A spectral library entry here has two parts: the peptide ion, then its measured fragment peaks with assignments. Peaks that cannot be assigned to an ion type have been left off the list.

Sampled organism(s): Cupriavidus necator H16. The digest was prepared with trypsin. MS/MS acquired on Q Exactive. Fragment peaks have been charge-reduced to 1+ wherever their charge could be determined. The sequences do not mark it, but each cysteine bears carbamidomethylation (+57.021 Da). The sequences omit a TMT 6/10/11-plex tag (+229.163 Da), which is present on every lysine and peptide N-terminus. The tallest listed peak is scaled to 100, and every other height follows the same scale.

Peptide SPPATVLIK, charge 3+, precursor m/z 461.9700
```
- 173.13 <6> "TV-CO internal"
- 185.17 <5> "VL-CO internal"
- 201.12 <3> "TV internal"
- 213.16 <2> "VL internal"
- 230.17 <35> "tag ion"
- 266.15 <3> "PPA internal"
- 289.21 <4> "a1"
- 317.20 <29> "b1"
- 367.20 <7> "PPAT internal"
- 376.28 <100> "y1"
- 386.26 <3> "a2"
- 414.26 <7> "b2"
- 466.27 <3> "PPATV internal"
- 489.36 <92> "y2"
- 511.31 <10> "b3"
- 554.35 <8> "a4"
- 582.35 <33> "b4"
- 602.45 <44> "y3"
- 655.40 <9> "a5"
- 665.38 <67> "b5-H2O"
- 683.40 <59> "b5"
- 701.52 <5> "y4"
- 754.47 <7> "a6"
- 764.45 <9> "b6-H2O"
- 782.46 <20> "b6"
- 895.55 <2> "b7"
```
Confidence: very high

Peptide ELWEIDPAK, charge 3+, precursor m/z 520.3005
```
- 102.06 <10> "imm E"
- 141.10 <8> "PA-CO internal"
- 159.09 <13> "imm W"
- 169.10 <3> "PA internal"
- 185.09 <5> "DP-CO internal"
- 201.12 <2> "ID-CO internal"
- 213.09 <3> "DP internal"
- 229.12 <5> "ID internal"
- 230.17 <27> "tag ion"
- 331.22 <6> "a1"
- 359.21 <29> "b1"
- 376.28 <42> "y1"
- 444.30 <9> "a2"
- 447.32 <48> "y2"
- 472.30 <43> "b2"
- 544.37 <100> "y3"
- 630.38 <14> "a3"
- 658.38 <26> "b3"
- 659.39 <11> "y4"
- 759.43 <12> "a4"
- 787.42 <52> "b4"
- 900.50 <3> "b5"
- 1015.53 <6> "b6"
```
Confidence: very high

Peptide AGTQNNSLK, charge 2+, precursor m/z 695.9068
```
- 230.17 <37> "tag ion"
- 273.21 <10> "a1"
- 301.21 <13> "b1"
- 358.23 <3> "b2"
- 376.28 <13> "y1"
- 431.28 <2> "a3"
- 459.28 <4> "b3"
- 489.36 <4> "y2"
- 559.34 <2> "a4"
- 576.39 <4> "y3"
- 587.34 <4> "b4"
- 686.91 <2> "precursor-H2O²⁺"
- 690.44 <3> "y4"
- 701.38 <4> "b5"
- 804.48 <5> "y5"
- 815.42 <4> "b6"
- 874.46 <2> "a7"
- 902.45 <5> "b7"
- 932.54 <2> "y6"
- 987.55 <1> "a8"
- 1015.54 <4> "b8"
- 1090.61 <6> "y8"
- 1390.81 <100> "precursor"
```
Confidence: very high

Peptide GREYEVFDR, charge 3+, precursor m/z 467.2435
```
- 102.06 <26> "imm E"
- 112.09 <19> "imm R-NH3"
- 120.08 <38> "imm F"
- 136.08 <54> "imm Y"
- 158.09 <21> "y1-NH3"
- 175.12 <100> "y1"
- 222.15 <12> "b2²⁺"
- 230.17 <83> "tag ion"
- 273.12 <9> "y2-NH3"
- 290.15 <7> "y2"
- 420.19 <7> "y3-NH3"
- 426.27 <12> "b2-NH3"
- 437.22 <21> "y3"
- 536.28 <22> "y4"
- 544.34 <16> "a3"
- 555.31 <26> "b3-NH3"
- 647.32 <8> "y5-H2O"
- 665.33 <11> "y5"
- 718.37 <9> "b4-NH3"
- 828.39 <8> "y6"
- 836.45 <20> "a5"
- 847.42 <9> "b5-NH3"
- 864.44 <46> "b5"
- 935.52 <13> "a6"
- 963.51 <15> "b6"
- 1225.61 <23> "b8"
- 1399.72 <95> "precursor"
```
Confidence: very high